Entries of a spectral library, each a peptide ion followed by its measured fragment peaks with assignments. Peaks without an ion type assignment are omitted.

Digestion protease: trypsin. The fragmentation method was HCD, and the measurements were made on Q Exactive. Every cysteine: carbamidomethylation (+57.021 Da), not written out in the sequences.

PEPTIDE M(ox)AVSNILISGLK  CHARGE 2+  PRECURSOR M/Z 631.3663
129.103; 77.9 (y(1)-H2O),
130.087; 32.8 (y(1)-NH3),
147.113; 56.1 (y(1)),
191.085; 100.0 (a(2)),
219.080; 74.5 (b(2)),
254.150; 40.1 (b(3)-CH4SO),
315.167; 33.3 (internal-SNI),
317.219; 22.6 (y(3)),
318.149; 45.2 (b(3)),
404.251; 69.7 (y(4)),
428.252; 24.7 (internal-SNIL),
517.336; 32.6 (y(5)),
944.580; 50.6 (y(9)),
1043.648; 25.6 (y(10))
Confidence: 99%

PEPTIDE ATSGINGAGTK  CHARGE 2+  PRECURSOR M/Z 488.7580
74.061; 63.4 (Imm-T),
84.081; 38.6 (Imm-K-NH3),
86.097; 100.0 (Imm-L/I),
129.103; 60.3 (y(1)-H2O),
130.086; 39.0 (y(1)-NH3),
145.097; 70.9 (a(2)),
147.113; 71.3 (y(1)),
155.082; 36.9 (b(2)-H2O),
173.092; 40.8 (b(2)),
212.103; 13.2 (internal-AGT-H2O),
230.114; 20.2 (internal-AGT),
240.134; 22.6 (internal-SGI-H2O),
258.145; 31.6 (internal-SGI),
305.182; 28.5 (y(3)),
376.219; 13.4 (y(4)),
433.241; 34.7 (y(5)),
547.284; 63.8 (y(6)),
660.368; 23.5 (y(7)),
717.390; 30.9 (y(8)),
786.408; 12.2 (y(9)-H2O),
804.420; 42.1 (y(9))
Confidence: 99%

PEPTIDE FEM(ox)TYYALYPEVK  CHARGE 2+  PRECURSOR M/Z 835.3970
120.081; 51.2 (Imm-F),
129.103; 16.7 (y(1)-H2O),
130.087; 6.6 (y(1)-NH3),
136.076; 28.6 (Imm-Y),
147.113; 12.6 (y(1)),
199.108; 6.8 (internal-PE-CO),
227.103; 34.5 (internal-PE),
231.080; 11.6 (internal-M(ox)T-H2O),
235.108; 7.0 (internal-YA),
246.182; 37.0 (y(2)),
249.091; 15.1 (internal-M(ox)T),
249.124; 29.7 (a(2)),
277.119; 22.6 (b(2)),
326.171; 24.2 (internal-PEV),
348.192; 14.0 (internal-YAL),
357.214; 7.8 (y(3)-H2O),
360.156; 6.7 (b(3)-CH4SO),
390.166; 7.3 (internal-YPE),
398.172; 8.0 (internal-YYA),
424.154; 10.0 (b(3)),
472.277; 100.0 (y(4)),
507.192; 7.6 (b(4)-H2O),
635.341; 22.5 (y(5)),
748.424; 7.6 (y(6)),
819.462; 18.5 (y(7)),
982.526; 17.0 (y(8)),
1145.588; 6.4 (y(9))
Confidence: 99%

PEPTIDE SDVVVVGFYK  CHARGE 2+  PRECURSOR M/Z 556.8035
84.082; 42.7 (Imm-K-NH3),
120.081; 100.0 (Imm-F),
129.103; 70.2 (y(1)-H2O),
130.087; 23.5 (y(1)-NH3),
136.076; 63.8 (Imm-Y),
147.113; 62.0 (y(1)),
171.149; 59.5 (internal-VV-CO),
175.072; 34.1 (a(2)),
177.103; 16.8 (internal-GF-CO),
199.145; 53.6 (internal-VV),
203.067; 68.1 (b(2)),
205.098; 14.8 (internal-GF),
256.166; 22.2 (internal-VVG),
302.135; 94.4 (b(3)),
304.166; 30.5 (internal-VGF),
310.177; 73.9 (y(2)),
401.202; 20.6 (b(4)),
403.235; 15.3 (internal-VVGF),
457.245; 18.5 (y(3)),
514.266; 52.2 (y(4)),
613.336; 54.4 (y(5)),
712.404; 61.9 (y(6)),
811.471; 39.5 (y(7))
Confidence: 99%

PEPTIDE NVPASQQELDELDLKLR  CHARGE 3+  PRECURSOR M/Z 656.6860
175.119; 31.5 (y(1)),
186.124; 100.0 (a(2)),
214.119; 15.3 (b(2)),
288.203; 16.8 (y(2)),
384.188; 13.3 (internal-PASQ),
416.299; 19.1 (y(3)),
529.383; 37.1 (y(4)),
641.288; 14.4 (internal-PASQQE),
644.409; 30.5 (y(5)),
757.494; 28.7 (y(6)),
886.536; 33.9 (y(7)),
1001.564; 46.3 (y(8)),
1114.648; 30.4 (y(9)),
1243.690; 32.3 (y(10)),
1354.726; 13.2 (y(11)-NH3),
1371.754; 14.4 (y(11)),
1586.837; 10.9 (y(13))
Confidence: 99%